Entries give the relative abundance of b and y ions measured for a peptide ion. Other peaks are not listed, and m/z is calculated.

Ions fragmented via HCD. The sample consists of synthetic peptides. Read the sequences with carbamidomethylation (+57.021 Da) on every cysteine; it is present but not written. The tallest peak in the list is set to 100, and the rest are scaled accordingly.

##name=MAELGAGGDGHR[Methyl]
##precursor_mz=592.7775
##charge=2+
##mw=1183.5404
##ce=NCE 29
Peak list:
mz: 189.135, int: 11 y1 | mz: 203.085, int: 29 b2 | mz: 332.127, int: 60 b3 | mz: 370.675, int: 11 y8^2+ | mz: 383.215, int: 14 y3 | mz: 427.217, int: 15 y9^2+ | mz: 445.212, int: 4 b4 | mz: 491.739, int: 12 y10^2+ | mz: 527.257, int: 20 y11^2+ | mz: 555.263, int: 12 y5 |
mz: 612.285, int: 46 y6 | mz: 683.322, int: 28 y7 | mz: 740.343, int: 100 y8 | mz: 853.427, int: 31 y9 | mz: 982.470, int: 17 y10 | mz: 1053.507, int: 10 y11
END

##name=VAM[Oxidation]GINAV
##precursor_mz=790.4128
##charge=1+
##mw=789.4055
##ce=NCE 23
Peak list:
mz: 303.166, int: 6 y3 | mz: 318.148, int: 10 b3 | mz: 375.170, int: 16 b4 | mz: 473.272, int: 11 y5 | mz: 488.254, int: 66 b5 | mz: 602.297, int: 56 b6 | mz: 620.307, int: 21 y6 | mz: 673.334, int: 100 b7
END

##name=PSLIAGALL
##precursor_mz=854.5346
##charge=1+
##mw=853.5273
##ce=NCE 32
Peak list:
mz: 185.092, int: 18 b2 | mz: 298.176, int: 100 b3 | mz: 411.260, int: 47 b4 | mz: 482.297, int: 29 b5 | mz: 539.319, int: 17 b6 | mz: 610.356, int: 72 b7 | mz: 723.440, int: 18 b8
END

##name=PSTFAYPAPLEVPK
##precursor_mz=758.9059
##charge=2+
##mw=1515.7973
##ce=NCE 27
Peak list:
mz: 185.092, int: 6 b2 | mz: 244.166, int: 21 y2 | mz: 286.140, int: 9 b3 | mz: 343.234, int: 4 y3 | mz: 433.208, int: 7 b4 | mz: 504.245, int: 21 b5 | mz: 667.309, int: 24 b6 | mz: 682.413, int: 12 y6 | mz: 753.451, int: 3 y7 | mz: 764.361, int: 1 b7 |
mz: 835.398, int: 3 b8 | mz: 850.503, int: 100 y8 | mz: 1013.567, int: 34 y9 | mz: 1084.604, int: 20 y10 | mz: 1174.578, int: 4 b11 | mz: 1231.672, int: 9 y11 | mz: 1273.646, int: 5 b12 | mz: 1332.720, int: 5 y12 | mz: 1419.752, int: 3 y13
END

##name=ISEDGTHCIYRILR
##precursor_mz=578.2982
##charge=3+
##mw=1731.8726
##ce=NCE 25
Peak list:
mz: 175.119, int: 2 y1 | mz: 201.123, int: 12 b2 | mz: 445.193, int: 3 b4 | mz: 497.287, int: 2 y7^2+ | mz: 565.816, int: 6 y8^2+ | mz: 616.340, int: 3 y9^2+ | mz: 644.851, int: 26 y10^2+ | mz: 702.364, int: 27 y11^2+ | mz: 766.886, int: 60 y12^2+ | mz: 810.402, int: 100 y13^2+
END

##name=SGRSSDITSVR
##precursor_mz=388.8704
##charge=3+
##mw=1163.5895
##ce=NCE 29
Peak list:
mz: 175.119, int: 18 y1 | mz: 231.637, int: 3 y4^2+ | mz: 274.187, int: 9 y2 | mz: 295.630, int: 6 b6^2+ | mz: 301.162, int: 3 b3 | mz: 361.219, int: 46 y3 | mz: 389.209, int: 2 y7^2+ | mz: 402.696, int: 3 b8^2+ | mz: 432.725, int: 5 y8^2+ | mz: 462.267, int: 74 y4 |
mz: 475.226, int: 4 b5 | mz: 539.286, int: 2 y10^2+ | mz: 575.351, int: 6 y5 | mz: 590.253, int: 100 b6 | mz: 703.337, int: 12 b7
END

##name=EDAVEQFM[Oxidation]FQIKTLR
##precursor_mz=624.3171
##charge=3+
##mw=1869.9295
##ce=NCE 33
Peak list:
mz: 175.119, int: 40 y1 | mz: 245.077, int: 91 b2 | mz: 259.176, int: 3 y4^2+ | mz: 288.203, int: 19 y2 | mz: 315.719, int: 2 y5^2+ | mz: 316.114, int: 81 b3 | mz: 379.748, int: 5 y6^2+ | mz: 389.251, int: 67 y3 | mz: 415.182, int: 9 b4 | mz: 453.282, int: 27 y7^2+ |
mz: 517.346, int: 79 y4 | mz: 526.800, int: 49 y8^2+ | mz: 544.225, int: 2 b5 | mz: 600.334, int: 100 y9^2+ | mz: 630.430, int: 69 y5 | mz: 664.363, int: 41 y10^2+ | mz: 728.884, int: 83 y11^2+ | mz: 758.488, int: 63 y6 | mz: 778.419, int: 19 y12^2+ | mz: 813.937, int: 11 y13^2+ |
mz: 871.451, int: 3 y14^2+ | mz: 905.557, int: 83 y7 | mz: 1052.592, int: 22 y8 | mz: 1199.661, int: 20 y9 | mz: 1327.719, int: 4 y10
END

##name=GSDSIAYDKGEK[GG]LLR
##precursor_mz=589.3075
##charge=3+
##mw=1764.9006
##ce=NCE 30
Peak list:
mz: 145.061, int: 6 b2 | mz: 175.119, int: 3 y1 | mz: 260.088, int: 3 b3 | mz: 288.203, int: 2 y2 | mz: 347.120, int: 9 b4 | mz: 401.287, int: 2 y3 | mz: 460.204, int: 2 b5 | mz: 479.296, int: 10 y7^2+ | mz: 536.809, int: 12 y8^2+ | mz: 618.341, int: 30 y9^2+ |
mz: 643.425, int: 3 y4 | mz: 653.859, int: 100 y10^2+ | mz: 710.401, int: 24 y11^2+ | mz: 753.917, int: 24 y12^2+ | mz: 772.468, int: 2 y5 | mz: 811.431, int: 23 y13^2+ | mz: 829.489, int: 13 y6 | mz: 957.584, int: 3 y7 | mz: 1072.611, int: 4 y8 | mz: 1235.674, int: 1 y9
END